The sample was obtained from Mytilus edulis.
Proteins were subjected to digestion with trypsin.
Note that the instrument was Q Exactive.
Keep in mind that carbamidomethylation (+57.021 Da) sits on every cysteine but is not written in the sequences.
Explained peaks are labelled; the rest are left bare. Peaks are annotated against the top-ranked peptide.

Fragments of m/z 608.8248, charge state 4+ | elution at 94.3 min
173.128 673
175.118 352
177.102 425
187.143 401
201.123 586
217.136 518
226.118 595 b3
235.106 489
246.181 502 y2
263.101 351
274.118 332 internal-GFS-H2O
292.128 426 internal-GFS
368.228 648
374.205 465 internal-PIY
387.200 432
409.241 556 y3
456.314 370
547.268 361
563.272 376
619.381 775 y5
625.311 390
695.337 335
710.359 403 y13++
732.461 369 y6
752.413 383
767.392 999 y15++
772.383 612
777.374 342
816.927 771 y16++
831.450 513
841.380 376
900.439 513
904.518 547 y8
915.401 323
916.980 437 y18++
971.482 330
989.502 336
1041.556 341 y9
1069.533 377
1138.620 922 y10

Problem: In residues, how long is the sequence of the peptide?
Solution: 25 residues long.

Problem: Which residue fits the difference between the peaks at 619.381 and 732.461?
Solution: The spacing of 113.080 matches leucine or isoleucine (L/I), whose residue mass is 113.084.

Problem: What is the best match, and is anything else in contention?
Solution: GPAGLGFSIVGGHGSPHGDLPIYVK (prob. 0.99)

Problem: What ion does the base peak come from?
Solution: m/z 767.392 corresponds to y15++, i.e. the last 15 residues (GGHGSPHGDLPIYVK), charge 2+.

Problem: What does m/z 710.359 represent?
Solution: The m/z 710.359 peak is y13++, meaning the last 13 residues (HGSPHGDLPIYVK), charge 2+.

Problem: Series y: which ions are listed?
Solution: y2, y3, y5, y6, y8, y9, y10, y13, y15, y16 and y18.